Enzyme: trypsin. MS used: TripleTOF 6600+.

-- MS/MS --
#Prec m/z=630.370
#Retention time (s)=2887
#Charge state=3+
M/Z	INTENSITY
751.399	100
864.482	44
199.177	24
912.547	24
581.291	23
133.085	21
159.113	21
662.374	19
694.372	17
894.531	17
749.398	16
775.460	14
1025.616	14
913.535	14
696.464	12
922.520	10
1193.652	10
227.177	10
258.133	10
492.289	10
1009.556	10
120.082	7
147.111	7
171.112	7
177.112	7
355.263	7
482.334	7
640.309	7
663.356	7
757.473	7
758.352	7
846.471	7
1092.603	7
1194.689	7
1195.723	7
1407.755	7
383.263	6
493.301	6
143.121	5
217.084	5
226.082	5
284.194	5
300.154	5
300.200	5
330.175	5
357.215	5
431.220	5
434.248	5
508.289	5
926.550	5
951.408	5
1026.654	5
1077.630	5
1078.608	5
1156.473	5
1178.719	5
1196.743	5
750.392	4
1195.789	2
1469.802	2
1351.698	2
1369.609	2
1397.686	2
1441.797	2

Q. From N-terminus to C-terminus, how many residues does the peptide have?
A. Its length is 18 residues.

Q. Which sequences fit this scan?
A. LIGVVTLTDILGLFAESK 99%

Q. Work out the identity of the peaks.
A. [(120.08, "imm F"), (147.11, "y1"), (171.11, "IG internal"), (199.18, "a2"), (227.18, "b2"), (284.19, "b3"), (357.22, "GVVT internal"), (383.26, "b4"), (482.33, "b5"), (581.29, "y5"), (694.37, "y6"), (696.46, "b7"), (751.40, "y7"), (846.47, "y8-H2O"), (864.48, "y8"), (894.53, "b9-H2O"), (912.55, "b9"), (1025.62, "b10"), (1092.60, "y10"), (1193.65, "y11"), (1195.72, "b12"), (1407.76, "y13")]

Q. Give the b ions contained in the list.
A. b2, b3, b4, b5, b7, b9, b10 and b12.

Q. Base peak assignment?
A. The signal at m/z 751.399 corresponds to y7, namely the last 7 residues (GLFAESK), charge 1+.